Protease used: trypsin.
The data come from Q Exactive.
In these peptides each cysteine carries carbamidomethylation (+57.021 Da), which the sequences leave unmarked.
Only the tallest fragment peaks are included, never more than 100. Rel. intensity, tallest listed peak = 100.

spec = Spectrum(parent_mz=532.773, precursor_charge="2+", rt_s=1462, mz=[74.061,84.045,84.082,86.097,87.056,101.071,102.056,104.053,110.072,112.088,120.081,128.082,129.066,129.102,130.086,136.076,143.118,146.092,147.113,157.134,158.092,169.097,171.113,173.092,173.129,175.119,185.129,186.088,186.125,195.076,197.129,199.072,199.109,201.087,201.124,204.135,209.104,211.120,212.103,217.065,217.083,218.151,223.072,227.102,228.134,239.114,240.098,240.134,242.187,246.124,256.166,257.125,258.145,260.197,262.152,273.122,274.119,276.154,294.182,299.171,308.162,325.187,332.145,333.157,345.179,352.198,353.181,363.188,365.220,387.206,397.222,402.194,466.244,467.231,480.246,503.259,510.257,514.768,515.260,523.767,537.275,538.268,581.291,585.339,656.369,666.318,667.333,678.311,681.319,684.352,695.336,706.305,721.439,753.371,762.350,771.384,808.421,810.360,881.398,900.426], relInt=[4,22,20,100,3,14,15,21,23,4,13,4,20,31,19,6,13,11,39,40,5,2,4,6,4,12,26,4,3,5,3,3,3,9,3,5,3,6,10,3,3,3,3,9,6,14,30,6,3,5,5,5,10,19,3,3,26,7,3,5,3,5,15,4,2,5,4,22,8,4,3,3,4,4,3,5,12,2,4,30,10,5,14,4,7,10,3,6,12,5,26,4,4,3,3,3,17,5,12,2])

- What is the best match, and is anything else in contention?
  {"QQINAFSEK": "secure, 99%"}

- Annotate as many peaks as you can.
  y1 147.11, y2 276.15, y3 363.19, y4 510.26, y5 581.29, y6 695.34, y7 808.42, b2 257.13, y1-H2O 129.10, y1-NH3 130.09, y2-H2O 258.15, y3-H2O 345.18, y6-NH3 678.31, b2-H2O 239.11, b2-NH3 240.10, b3-H2O 352.20, b3-NH3 353.18, b4-H2O 466.24, b5-H2O 537.28, b6-H2O 684.35, b7-H2O 771.38, b8-H2O 900.43, a1 101.07, parent-H2O++ 523.77, int(NA-CO) 158.09, int(NA) 186.09, int(SE-H2O) 199.07, int(SE) 217.08, int(IN) 228.13, int(INA) 299.17, int(NAF) 333.16, Imm-E-H2O 84.05, Imm-K-NH3 84.08, Imm-L/I 86.10, Imm-N 87.06, Imm-E 102.06, Imm-F 120.08
Probable co-eluting peptide: ALAESGGDFAK [z=2] - b2 185.13, y2 218.15, b3 256.17, y3 365.22, y4 480.25, y7 681.32, y8 810.36, y9 881.40